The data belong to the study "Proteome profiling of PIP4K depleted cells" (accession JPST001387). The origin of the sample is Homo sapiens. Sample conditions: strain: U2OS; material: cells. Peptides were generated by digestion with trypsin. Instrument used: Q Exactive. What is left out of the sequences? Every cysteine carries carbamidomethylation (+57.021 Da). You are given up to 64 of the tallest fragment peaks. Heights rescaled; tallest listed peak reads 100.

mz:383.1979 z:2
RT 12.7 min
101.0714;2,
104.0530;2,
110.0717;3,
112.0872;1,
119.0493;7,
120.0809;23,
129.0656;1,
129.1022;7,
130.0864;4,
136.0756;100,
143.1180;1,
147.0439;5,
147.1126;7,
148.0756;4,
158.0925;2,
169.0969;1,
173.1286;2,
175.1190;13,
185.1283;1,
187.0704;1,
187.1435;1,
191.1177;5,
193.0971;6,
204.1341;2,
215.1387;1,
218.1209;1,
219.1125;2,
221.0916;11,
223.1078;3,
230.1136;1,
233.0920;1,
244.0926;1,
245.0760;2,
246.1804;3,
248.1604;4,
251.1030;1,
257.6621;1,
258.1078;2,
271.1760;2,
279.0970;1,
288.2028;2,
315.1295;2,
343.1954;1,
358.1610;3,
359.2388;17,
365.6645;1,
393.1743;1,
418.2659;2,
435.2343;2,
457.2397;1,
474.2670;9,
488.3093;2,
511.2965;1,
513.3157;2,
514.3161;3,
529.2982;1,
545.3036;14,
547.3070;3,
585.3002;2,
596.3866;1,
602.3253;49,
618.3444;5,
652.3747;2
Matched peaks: y1 at 175.1190, y2 at 288.2028, y3 at 359.2388, y4 at 474.2670, y5 at 545.3036, y6 at 602.3253, b2 at 221.0916, y1-17 at 158.0925, y2-17 at 271.1760, y4-17 at 457.2397, y6-17 at 585.3002, a2 at 193.0971, int(GA-28) at 101.0714, int(GA) at 129.0656, int(AL) at 185.1283, int(AD) at 187.0704, int(GAD) at 244.0926, int(ADA) at 258.1078, int(GADA) at 315.1295, R-17 immonium at 112.0872, Y immonium at 136.0756
Top hit: YGADALR
Assignment confidence: 0.99
Other possibilities: none
Calculated mass: 764.3817 Da
Precursor error: -0.6 ppm
Share of listed intensity explained: 65%
Bond coverage: 6 of 6
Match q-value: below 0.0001
From protein: Isoleucine--tRNA ligase, cytoplasmic (IARS1, P41252)
Protein positions: 618-624
Observed mass: 764.381 Da
Order not fixed by the main ion series: none